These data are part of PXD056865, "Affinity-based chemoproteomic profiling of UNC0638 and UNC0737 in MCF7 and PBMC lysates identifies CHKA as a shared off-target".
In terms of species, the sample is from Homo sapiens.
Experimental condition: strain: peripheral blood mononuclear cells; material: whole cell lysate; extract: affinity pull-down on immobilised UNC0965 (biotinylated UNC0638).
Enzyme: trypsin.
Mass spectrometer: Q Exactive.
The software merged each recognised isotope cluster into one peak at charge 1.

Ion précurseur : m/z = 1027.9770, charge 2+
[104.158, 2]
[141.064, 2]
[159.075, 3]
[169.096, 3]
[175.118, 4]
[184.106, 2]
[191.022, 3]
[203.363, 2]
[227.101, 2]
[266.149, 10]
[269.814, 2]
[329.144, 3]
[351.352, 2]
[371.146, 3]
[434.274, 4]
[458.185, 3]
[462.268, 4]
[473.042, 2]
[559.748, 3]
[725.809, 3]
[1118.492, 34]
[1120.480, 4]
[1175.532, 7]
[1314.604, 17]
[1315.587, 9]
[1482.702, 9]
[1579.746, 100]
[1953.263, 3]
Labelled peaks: 175.118 -> y_1 +R | 1118.492 -> y_8 | 1314.604 -> y_10 +PV | 1482.702 -> y_12 +PA | 1579.746 -> y_13 +P | 329.144 -> b_4-H2O | 458.185 -> b_5-H2O | 141.064 -> internal TG-H2O | 159.075 -> internal TG | 169.096 -> internal PA | 227.101 -> internal EP | 266.149 -> internal PPA | 462.268 -> internal PPAPV
Likeliest peptide: STGTEPPAPVPYQNYYDR, probable, 90%
Chemical formula: C92H131N23O31
Calculated monoisotopic mass: 2053.9381 Da
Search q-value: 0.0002
Source protein: Proline-serine-threonine phosphatase-interacting protein 1 (PSTPIP1, O43586)
Protein's organism: Homo sapiens
Residues whose order the peaks leave open: S1-E5, P7-A8, P9-V10, P11-D17